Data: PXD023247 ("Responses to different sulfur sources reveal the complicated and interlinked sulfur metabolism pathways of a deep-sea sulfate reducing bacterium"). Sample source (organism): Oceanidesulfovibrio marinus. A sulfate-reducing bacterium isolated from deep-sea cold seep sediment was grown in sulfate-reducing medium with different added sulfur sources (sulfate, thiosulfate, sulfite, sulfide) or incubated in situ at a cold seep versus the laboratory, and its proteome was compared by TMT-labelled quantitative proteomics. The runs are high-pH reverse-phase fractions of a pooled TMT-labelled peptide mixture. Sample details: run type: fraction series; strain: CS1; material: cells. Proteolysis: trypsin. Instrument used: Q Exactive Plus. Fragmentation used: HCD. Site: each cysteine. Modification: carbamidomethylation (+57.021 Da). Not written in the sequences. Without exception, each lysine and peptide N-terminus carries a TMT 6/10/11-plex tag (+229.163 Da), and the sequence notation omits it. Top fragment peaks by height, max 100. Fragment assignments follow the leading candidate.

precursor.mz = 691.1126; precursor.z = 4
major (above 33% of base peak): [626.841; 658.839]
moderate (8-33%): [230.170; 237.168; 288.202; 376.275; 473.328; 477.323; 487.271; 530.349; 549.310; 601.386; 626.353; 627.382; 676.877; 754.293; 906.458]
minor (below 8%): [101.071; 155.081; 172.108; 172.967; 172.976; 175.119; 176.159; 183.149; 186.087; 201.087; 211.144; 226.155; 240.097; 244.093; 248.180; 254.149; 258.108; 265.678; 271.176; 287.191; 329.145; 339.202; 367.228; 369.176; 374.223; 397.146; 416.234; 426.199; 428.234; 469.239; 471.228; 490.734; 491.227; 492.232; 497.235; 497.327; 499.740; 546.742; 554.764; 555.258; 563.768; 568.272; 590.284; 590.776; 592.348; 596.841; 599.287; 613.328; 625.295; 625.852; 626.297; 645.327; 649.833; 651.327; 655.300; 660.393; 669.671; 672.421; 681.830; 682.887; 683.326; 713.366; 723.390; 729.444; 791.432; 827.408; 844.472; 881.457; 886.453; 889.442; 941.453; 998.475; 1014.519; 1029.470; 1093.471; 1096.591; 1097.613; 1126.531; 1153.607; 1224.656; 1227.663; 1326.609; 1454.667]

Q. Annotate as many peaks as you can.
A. Imm-Q = 101.071, tag ion = 230.170, y2++ = 237.168, internal DGA = 244.093, internal PGV = 254.149, y3++ = 265.678, internal QAE = 329.145, internal QPI = 339.202, internal PGVD = 369.176, y1 = 376.275, b2 = 416.234, internal AEQP = 426.199, y2 = 473.328, b3 = 487.271, internal PGVDGA = 497.235, y3 = 530.349, y10++ = 549.310, y4 = 601.386, y5 = 672.421, b5 = 713.366, y6 = 729.444, b6 = 827.408, y7 = 844.472, b7 = 941.453, b8 = 998.475, y10 = 1097.613, b9 = 1126.531, b11 = 1326.609, b12 = 1454.667

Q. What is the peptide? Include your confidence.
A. ADAPENNGQAEQPIPGVDGAAGPK
Confidence: confident
Probably mixed in: GPIYMDTK, charge 2, m/z 691.89; its peaks: y2 = 477.323, b3 = 497.327, y3 = 592.348, b4 = 660.393, y4 = 723.390, b5 = 791.432, y5 = 886.453, b6 = 906.458, y7 = 1096.591